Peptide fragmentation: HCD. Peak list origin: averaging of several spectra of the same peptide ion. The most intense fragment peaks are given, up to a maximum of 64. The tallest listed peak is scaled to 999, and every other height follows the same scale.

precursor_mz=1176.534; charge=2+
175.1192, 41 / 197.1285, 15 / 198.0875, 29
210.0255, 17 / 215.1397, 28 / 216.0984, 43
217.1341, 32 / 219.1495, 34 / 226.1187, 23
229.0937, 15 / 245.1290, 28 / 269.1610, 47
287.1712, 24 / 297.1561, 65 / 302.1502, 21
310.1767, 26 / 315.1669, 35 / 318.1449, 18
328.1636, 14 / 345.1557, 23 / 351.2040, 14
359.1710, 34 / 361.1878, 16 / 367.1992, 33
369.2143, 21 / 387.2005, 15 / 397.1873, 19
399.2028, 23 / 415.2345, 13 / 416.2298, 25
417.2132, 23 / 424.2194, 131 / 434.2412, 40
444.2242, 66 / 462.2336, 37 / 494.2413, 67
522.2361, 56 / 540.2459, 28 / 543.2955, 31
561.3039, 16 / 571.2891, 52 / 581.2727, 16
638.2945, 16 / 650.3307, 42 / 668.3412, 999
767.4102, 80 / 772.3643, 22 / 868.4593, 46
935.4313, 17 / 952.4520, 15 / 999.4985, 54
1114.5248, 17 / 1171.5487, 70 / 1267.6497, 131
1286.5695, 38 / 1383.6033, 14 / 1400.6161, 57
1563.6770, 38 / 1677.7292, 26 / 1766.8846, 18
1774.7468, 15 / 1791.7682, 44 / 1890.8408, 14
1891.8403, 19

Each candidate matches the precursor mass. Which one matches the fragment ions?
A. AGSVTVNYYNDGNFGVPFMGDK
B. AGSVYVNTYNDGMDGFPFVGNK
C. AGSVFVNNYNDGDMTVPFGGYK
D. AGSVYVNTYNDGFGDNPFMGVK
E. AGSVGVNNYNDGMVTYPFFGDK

(C)
Tally of matched b and y ions: 3 for A, 2 for B, 21 for C, 3 for D and 2 for E.

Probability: 99%
Annotation: int. VP 197.1285, b3-H2O 198.0875, b3 216.0984, int. PF-CO 217.1341, int. NN 229.0937, int. PF 245.1290, a4 287.1712, b4-H2O 297.1561, int. PFG 302.1502, y2 310.1767, b4 315.1669, int. VNN 328.1636, int. PFGG 359.1710, int. FVN 361.1878, y3 367.1992, y4 424.2194, a5 434.2412, b5-H2O 444.2242, b5 462.2336, int. PFGGY 522.2361, b6-H2O 543.2955, b6 561.3039, y5 571.2891, y6 668.3412, y7 767.4102, b8-NH3 772.3643, y8 868.4593, b9-NH3 935.4313, b9 952.4520, y9 999.4985, y10 1114.5248, y11 1171.5487, y12 1286.5695, y13-NH3 1383.6033, y13 1400.6161, y14 1563.6770, y15 1677.7292, y16-NH3 1774.7468, y16 1791.7682, y17 1890.8408, y17+i 1891.8403